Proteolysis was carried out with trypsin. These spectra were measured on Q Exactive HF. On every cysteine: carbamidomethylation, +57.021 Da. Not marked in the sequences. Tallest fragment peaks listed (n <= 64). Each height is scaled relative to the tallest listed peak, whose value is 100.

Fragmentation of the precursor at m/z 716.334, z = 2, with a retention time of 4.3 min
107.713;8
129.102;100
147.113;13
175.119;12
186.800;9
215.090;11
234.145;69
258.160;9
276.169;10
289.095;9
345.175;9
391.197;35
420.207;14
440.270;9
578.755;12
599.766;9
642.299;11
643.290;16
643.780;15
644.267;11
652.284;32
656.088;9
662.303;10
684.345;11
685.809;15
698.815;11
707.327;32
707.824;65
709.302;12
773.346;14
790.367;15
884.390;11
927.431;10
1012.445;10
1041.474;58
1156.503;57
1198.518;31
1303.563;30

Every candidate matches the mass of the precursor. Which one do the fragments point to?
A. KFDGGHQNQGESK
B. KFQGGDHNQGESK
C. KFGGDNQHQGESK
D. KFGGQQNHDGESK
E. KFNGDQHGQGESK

Answer: A
Ion types: b and y; matched: 19 for A, 14 for B, 14 for C, 12 for D and 13 for E.

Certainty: 0.99
Annotation:
147.113 → y1
234.145 → y2
420.207 → y4
662.303 → y6
790.367 → y7
927.431 → y8
1041.474 → y10
1156.503 → y11
578.755 → y11^2
1303.563 → y12
652.284 → y12^2
276.169 → b2
391.197 → b3
642.299 → b6
884.390 → b8
1012.445 → b9
1198.518 → b11
599.766 → b11^2
643.290 → b12^2
129.102 → y1-18
345.175 → y3-18
773.346 → y7-17
643.780 → y12-17^2
258.160 → b2-18
707.327 → precursor-18^2
707.824 → precursor-17^2